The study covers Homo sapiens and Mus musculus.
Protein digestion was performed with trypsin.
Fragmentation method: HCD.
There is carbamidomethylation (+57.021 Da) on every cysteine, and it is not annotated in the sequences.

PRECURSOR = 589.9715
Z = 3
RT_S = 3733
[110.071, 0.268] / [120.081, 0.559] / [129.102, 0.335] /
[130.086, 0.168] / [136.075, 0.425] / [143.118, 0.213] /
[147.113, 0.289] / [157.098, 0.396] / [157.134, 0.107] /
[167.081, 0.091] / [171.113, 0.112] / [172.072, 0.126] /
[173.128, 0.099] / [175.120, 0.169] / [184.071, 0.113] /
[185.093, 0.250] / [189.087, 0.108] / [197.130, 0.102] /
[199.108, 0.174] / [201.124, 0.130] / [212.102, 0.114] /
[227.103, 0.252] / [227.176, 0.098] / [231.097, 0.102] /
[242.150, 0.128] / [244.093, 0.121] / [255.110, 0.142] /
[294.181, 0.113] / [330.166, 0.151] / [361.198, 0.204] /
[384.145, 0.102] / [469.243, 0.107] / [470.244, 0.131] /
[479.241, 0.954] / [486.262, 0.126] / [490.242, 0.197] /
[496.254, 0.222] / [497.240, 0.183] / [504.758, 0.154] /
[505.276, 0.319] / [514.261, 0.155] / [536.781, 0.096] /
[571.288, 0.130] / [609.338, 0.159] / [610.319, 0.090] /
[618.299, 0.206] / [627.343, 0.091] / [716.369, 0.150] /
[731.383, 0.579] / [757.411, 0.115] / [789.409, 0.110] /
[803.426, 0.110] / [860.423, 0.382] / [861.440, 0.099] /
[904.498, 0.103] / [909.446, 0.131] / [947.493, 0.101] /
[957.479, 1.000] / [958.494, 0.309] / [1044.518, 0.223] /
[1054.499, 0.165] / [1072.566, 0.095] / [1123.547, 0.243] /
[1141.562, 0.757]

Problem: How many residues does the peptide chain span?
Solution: 16 residues long.

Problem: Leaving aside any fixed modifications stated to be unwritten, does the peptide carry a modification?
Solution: No modification to report.

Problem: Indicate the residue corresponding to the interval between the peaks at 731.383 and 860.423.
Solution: Observed 129.040, residue mass 129.043, matched to glutamate (E).

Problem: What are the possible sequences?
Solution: NGTAGLIPSPELQEWR - 99%

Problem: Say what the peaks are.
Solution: 143.12 -> internal-GL-CO; 157.10 -> internal-PS-CO; 167.08 -> internal-PS-H2O; 171.11 -> internal-GL; 172.07 -> b2; 175.12 -> y1; 185.09 -> internal-PS; 199.11 -> internal-PE-CO; 227.10 -> internal-PE; 227.18 -> internal-LI; 242.15 -> internal-LQ; 255.11 -> b3-H2O; 361.20 -> y2; 384.15 -> b5-NH3; 470.24 -> y7-H2O++; 479.24 -> y7++; 490.24 -> y3; 496.25 -> b6-H2O; 497.24 -> b6-NH3; 514.26 -> b6; 571.29 -> y9++; 609.34 -> b7-H2O; 610.32 -> b7-NH3; 618.30 -> y4; 627.34 -> b7; 731.38 -> y5; 860.42 -> y6; 957.48 -> y7; 1044.52 -> y8; 1123.55 -> y9-H2O; 1141.56 -> y9

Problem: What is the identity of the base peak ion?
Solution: At m/z 957.479 the ion is y7, which denotes the last 7 residues (PELQEWR), charge 1+.

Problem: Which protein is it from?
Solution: Peripheral plasma membrane protein CASK (CASK, O14936, Homo sapiens), residues 666 to 681 (not unique: other genes encoding it, 1).

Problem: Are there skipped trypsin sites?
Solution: No, none.

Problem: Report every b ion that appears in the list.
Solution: b2, b6 and b7.